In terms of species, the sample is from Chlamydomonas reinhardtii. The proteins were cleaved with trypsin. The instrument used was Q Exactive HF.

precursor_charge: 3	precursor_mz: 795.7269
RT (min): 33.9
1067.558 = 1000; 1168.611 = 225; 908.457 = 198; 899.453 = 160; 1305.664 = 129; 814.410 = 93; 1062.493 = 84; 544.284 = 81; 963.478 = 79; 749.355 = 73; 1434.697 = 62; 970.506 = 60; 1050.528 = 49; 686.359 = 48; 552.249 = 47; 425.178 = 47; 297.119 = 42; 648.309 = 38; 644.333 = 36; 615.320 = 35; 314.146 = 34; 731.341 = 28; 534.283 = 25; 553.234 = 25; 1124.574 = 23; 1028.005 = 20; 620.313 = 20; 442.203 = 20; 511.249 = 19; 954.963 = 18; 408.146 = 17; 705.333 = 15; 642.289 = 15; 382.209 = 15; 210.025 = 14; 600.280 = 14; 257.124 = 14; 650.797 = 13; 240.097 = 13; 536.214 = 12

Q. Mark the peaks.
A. 257.124 [internal QQ]; 297.119 [b3-NH3]; 314.146 [b3]; 382.209 [internal PGVQ]; 425.178 [b4-NH3]; 442.203 [b4]; 511.249 [internal PAAAAE]; 534.283 [y11++]; 544.284 [y5]; 552.249 [b5-H2O]; 553.234 [b5-NH3]; 600.280 [b12-H2O++]; 615.320 [y6]; 644.333 [y13-H2O++]; 686.359 [y7]; 814.410 [y8]; 899.453 [y19-H2O++]; 908.457 [y19++]; 963.478 [y20-H2O++]; 970.506 [y10]; 1028.005 [y21-NH3++]; 1050.528 [y11-NH3]; 1062.493 [b11-H2O]; 1067.558 [y11]; 1168.611 [y12]; 1305.664 [y13]; 1434.697 [y14]

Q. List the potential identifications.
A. {"QGQQQPAAAAEHTPGVQAAPTGNR": 0.98}

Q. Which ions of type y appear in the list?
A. y5, y6, y7, y8, y10, y11, y12, y13, y14 and y19.

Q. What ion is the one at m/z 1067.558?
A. m/z 1067.558, ion y11, the last 11 residues (PGVQAAPTGNR), charge 1+.

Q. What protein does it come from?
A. Uncharacterized protein (CHLRE_06g278102v5, A0A2K3DNW4), residues 169 to 192.

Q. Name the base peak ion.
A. The ion at m/z 1067.558 is y11, corresponding to the last 11 residues (PGVQAAPTGNR), charge 1+.